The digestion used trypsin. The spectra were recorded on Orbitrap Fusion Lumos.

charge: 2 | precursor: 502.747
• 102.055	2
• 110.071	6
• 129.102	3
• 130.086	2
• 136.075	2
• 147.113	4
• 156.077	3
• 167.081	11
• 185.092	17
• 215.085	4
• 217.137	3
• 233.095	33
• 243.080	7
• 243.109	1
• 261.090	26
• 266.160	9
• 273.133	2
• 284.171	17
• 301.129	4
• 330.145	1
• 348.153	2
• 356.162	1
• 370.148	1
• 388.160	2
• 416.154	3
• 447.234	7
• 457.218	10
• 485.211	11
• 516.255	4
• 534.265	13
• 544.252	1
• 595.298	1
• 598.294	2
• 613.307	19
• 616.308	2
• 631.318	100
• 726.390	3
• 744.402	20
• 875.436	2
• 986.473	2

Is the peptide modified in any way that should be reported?
No, nothing to report.

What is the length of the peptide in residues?
Number of residues: 8.

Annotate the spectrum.
  147.113 y1
  284.171 y2
  447.234 y3
  534.265 y4
  631.318 y5
  744.402 y6
  875.436 y7
  261.090 b2
  129.102 y1-H2O
  130.086 y1-NH3
  266.160 y2-H2O
  516.255 y4-H2O
  613.307 y5-H2O
  726.390 y6-H2O
  243.080 b2-H2O
  356.162 b3-H2O
  102.055 a1
  233.095 a2
  167.081 internal PS-H2O
  185.092 internal PS
  273.133 internal YH-CO
  301.129 internal YH
  330.145 internal PSY-H2O
  348.153 internal PSY
  370.148 internal SYH-H2O
  388.160 internal SYH
  485.211 internal PSYH
  110.071 imm(H)
  136.075 imm(Y)

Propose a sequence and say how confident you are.
EMLPSYHK 99%

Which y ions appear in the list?
y1, y2, y3, y4, y5, y6 and y7.

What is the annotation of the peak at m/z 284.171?
Peak at m/z 284.171, assigned y2: the last 2 residues (HK), charge 1+.

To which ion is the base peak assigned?
Ion y5 is the peak at m/z 631.318: the last 5 residues (PSYHK), charge 1+.